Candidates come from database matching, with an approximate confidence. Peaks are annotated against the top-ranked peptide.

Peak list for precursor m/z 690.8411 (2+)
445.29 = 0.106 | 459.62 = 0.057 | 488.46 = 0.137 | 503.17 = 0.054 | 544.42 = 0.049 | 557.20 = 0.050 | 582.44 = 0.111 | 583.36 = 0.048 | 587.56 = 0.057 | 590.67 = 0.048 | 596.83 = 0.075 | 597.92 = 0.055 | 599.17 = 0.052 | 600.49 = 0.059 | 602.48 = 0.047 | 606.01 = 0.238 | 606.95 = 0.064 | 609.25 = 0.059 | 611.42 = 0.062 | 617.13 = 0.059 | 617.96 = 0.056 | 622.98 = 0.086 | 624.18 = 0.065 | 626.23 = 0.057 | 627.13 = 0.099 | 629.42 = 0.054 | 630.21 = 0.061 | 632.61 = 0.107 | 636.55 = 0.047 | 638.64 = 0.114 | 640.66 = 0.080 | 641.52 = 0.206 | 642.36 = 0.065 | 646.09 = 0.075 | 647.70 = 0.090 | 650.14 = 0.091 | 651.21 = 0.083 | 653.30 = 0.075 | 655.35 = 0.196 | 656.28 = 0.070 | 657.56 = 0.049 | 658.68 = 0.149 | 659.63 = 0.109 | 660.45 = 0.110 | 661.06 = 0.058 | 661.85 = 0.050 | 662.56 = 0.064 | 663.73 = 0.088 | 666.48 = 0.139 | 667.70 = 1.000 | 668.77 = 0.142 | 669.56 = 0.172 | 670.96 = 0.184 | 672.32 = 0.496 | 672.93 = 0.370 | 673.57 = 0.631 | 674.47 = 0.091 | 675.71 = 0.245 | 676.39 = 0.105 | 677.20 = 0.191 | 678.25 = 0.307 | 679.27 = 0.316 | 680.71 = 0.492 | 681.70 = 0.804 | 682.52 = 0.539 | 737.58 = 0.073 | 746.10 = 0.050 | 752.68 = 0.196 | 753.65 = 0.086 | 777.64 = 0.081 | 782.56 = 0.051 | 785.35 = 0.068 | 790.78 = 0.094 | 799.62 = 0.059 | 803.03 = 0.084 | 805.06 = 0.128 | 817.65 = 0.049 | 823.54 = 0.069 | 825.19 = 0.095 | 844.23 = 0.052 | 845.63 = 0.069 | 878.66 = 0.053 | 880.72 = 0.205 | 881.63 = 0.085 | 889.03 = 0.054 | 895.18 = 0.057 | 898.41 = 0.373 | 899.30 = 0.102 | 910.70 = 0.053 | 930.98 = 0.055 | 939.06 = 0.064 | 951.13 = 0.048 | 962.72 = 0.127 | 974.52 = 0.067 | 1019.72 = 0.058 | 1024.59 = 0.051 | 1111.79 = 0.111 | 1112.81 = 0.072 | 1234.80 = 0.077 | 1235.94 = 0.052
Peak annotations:
582.44,y5
752.68,y7 +GI
823.54,y8 +A
880.72,y9 +G
606.01,y12 2+ +DSQ
629.42,b7
799.62,b9 +GI
962.72,b10 +Y
1019.72,b11 +G
1234.80,b13 +SQ
611.42,b7-H2O
669.56,b8-NH3
782.56,b9-NH3
681.70,precursor-H2O 2+
583.36,y5 isotope
753.65,y7 isotope
881.63,y9 isotope
1235.94,b13 isotope
Sequence: GLDSQGAGIYGSQK, probability 99%
Modified residues: none | Theoretical neutral mass: 1379.6681 Da | Bond coverage: 8 of 13 | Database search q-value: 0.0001 | Observed mass: 1379.668 Da | Residues the ladder does not order: G1-L2, D3-Q5, G8-I9, S12-Q13

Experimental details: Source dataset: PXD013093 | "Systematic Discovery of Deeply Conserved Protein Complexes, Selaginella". This sample is of Selaginella moellendorffii origin. The digestion used trypsin. Analysis was carried out on Orbitrap Fusion Lumos. Fragment masses are of low resolution, good to about 0.5 m/z.